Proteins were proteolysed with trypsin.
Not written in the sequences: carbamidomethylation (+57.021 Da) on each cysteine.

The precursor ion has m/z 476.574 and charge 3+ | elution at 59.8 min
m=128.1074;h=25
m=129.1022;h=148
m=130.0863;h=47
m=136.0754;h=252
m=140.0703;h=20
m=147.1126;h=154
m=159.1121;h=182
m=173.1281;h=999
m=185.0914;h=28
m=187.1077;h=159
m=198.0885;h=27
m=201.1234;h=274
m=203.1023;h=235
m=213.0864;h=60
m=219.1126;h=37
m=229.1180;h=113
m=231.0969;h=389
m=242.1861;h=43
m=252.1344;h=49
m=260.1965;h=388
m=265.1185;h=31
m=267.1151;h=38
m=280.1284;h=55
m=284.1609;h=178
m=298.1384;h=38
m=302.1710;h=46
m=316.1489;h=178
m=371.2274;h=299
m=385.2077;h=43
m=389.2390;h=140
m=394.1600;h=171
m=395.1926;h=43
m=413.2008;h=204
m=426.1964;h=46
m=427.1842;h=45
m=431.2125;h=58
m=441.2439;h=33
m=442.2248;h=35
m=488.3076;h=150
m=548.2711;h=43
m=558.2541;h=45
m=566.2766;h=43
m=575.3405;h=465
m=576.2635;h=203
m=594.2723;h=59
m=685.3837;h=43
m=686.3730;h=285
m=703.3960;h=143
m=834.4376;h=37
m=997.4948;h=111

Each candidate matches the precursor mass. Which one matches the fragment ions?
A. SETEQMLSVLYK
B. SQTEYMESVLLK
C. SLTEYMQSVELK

Answer: C

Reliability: 0.99
Ions assigned: 173.1281 [a2], 575.3405 [y5], 231.0969 [internal TE], 260.1965 [y2], 371.2274 [y3-H2O], 686.3730 [y6-NH3], 201.1234 [b2], 136.0754 [immonium Y], 203.1023 [internal TE-CO], 413.2008 [b4-H2O], 576.2635 [b5-H2O], 159.1121 [internal SV-CO], 284.1609 [b3-H2O], 316.1489 [internal SVE], 394.1600 [internal TEY], 187.1077 [internal SV], 147.1126 [y1], 488.3076 [y4], 129.1022 [y1-H2O], 703.3960 [y6], 389.2390 [y3], 229.1180 [internal VE], 997.4948 [y8], 213.0864 [internal TE-H2O], 594.2723 [b5], 431.2125 [b4], 130.0863 [y1-NH3], 302.1710 [b3], 685.3837 [y6-H2O], 242.1861 [y2-H2O], 298.1384 [internal SVE-H2O], 834.4376 [y7]